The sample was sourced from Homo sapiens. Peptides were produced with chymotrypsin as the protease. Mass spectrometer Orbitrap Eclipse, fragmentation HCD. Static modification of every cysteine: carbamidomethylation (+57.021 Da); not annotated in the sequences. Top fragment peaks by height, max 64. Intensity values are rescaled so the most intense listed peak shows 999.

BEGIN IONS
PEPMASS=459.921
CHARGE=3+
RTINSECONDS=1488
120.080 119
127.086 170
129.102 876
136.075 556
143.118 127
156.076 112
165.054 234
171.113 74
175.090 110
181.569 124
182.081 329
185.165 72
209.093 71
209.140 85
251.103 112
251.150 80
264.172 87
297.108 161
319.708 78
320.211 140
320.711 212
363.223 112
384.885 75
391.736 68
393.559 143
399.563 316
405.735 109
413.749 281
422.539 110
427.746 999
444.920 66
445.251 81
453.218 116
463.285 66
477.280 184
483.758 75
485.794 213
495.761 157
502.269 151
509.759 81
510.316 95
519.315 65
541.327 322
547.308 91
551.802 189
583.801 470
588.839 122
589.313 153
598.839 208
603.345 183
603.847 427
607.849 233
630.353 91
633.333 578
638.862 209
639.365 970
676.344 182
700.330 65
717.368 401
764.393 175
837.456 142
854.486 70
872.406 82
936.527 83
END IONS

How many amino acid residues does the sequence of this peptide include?
11 residues in total.

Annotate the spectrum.
y1 +Y: 182.081
y2 +D: 297.108
b4²⁺: 264.172
b6²⁺ +PT: 363.223
b7 +E: 854.486
b7²⁺: 427.746
b8²⁺ +V: 477.280
b9²⁺ +K: 541.327
b10²⁺ +D: 598.839
b4-NH3: 510.316
b7-NH3: 837.456
b8-NH3: 936.527
immonium Y: 136.075

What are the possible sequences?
{"RRLTPTEVKDY": "confident, 99%"}